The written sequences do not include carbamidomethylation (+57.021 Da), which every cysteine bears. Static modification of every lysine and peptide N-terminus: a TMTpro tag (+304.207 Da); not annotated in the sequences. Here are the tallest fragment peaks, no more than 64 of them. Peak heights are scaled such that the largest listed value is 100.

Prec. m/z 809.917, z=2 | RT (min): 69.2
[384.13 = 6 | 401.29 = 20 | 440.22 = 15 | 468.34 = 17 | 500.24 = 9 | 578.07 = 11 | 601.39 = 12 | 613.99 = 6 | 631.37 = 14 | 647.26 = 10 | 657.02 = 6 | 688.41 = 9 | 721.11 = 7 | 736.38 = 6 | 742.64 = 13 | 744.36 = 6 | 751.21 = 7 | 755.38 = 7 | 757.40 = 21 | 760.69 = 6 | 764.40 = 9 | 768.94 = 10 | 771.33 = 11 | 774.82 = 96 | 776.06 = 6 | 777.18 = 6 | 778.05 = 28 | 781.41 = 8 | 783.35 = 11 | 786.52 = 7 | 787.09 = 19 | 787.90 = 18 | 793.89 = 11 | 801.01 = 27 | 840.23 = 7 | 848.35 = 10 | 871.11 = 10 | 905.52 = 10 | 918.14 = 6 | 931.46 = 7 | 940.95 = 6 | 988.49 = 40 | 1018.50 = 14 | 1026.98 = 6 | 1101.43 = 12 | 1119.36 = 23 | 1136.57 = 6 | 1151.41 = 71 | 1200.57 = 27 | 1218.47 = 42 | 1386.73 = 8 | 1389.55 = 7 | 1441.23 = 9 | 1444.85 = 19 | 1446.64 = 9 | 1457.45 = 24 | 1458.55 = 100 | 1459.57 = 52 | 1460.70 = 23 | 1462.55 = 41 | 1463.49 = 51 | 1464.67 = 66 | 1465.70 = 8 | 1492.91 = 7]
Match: YYGCGLTVPER (0.99)
Bonds covered: 9 of 10
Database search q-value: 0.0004
Source protein: Arsenite methyltransferase (As3mt, Q91WU5)
Protein's organism: Mus musculus
Measured neutral mass: 1617.819 Da
Stretches of unproven order: P9-E10
Peak assignments: 401.29: y3 | 500.24: y4 | 601.39: y5 | 771.33: y7 | 931.46: y8 | 988.49: y9 | 1151.41: y10 | 468.34: b1 | 631.37: b2 | 688.41: b3 | 848.35: b4 | 905.52: b5 | 1018.50: b6 | 1119.36: b7 | 1218.47: b8 | 1444.85: b10 | 384.13: y3-NH3 | 1101.43: b7-H2O | 1200.57: b8-H2O | 440.22: a1 | 801.01: parent-H2O(2+)

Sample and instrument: The sample was taken from Mus musculus. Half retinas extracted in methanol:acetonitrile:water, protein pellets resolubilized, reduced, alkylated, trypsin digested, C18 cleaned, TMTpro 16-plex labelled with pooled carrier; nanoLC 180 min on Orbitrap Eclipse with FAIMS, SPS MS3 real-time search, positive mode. The sample: material: retina; mixed conditions: nine mouse strains at 4, 12 and 18 months, both sexes, plus pooled carrier channel. Peptides were generated by digestion with trypsin. Fragment spectra were generated by CID and measured on Orbitrap Eclipse. Fragment m/z values are accurate only to about 0.5.